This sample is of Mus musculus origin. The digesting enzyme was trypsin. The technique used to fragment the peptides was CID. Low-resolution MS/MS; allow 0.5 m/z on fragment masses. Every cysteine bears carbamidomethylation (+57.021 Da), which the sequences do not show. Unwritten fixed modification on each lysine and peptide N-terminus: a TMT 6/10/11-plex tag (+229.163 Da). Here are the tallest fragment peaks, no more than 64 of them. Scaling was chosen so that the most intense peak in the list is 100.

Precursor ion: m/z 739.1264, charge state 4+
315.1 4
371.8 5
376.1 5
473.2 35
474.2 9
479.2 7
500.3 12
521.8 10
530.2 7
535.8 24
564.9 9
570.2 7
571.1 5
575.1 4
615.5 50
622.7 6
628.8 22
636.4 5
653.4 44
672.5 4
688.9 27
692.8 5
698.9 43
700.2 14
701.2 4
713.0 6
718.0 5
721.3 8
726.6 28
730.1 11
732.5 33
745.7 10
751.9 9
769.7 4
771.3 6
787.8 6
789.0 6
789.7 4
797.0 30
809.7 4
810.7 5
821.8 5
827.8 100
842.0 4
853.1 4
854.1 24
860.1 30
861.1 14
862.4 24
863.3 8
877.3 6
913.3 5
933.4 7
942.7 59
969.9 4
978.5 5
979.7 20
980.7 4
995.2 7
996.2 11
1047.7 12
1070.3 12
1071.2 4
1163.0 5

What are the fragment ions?
942.7 = y13^2 | 615.5 = y8^2 or b8^2 | 698.9 = y15^3 | 473.2 = y2 | 732.5 = y10^2 | 860.1 = b5 | 797.0 = y11^2 | 688.9 = y9^2 | 535.8 = b7^2 | 862.4 = y12^2 | 628.8 = y13^3 | 861.1 = b5+i | 700.2 = b4 | 1070.3 = b7 | 500.3 = y6^2 | 1047.7 = y15^2 | 745.7 = b10^2 | 564.9 = y7^2 | 474.2 = y2+i | 751.9 = y16^3 | 371.8 = y4^2 | 913.3 = b13^2 | 376.1 = y1 | 1163.0 = b17^2 | 1071.2 = b7+i | 701.2 = b4+i | 315.1 = y3^2

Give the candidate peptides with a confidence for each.
EVLECPICMESFTEEQLRPK
Certainty: 0.99

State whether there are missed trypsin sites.
Count: 0.

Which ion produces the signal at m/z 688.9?
m/z 688.9 corresponds to y9^2, i.e. the last 9 residues (FTEEQLRPK), charge 2+.

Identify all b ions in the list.
b4, b5, b7, b10, b13 and b17.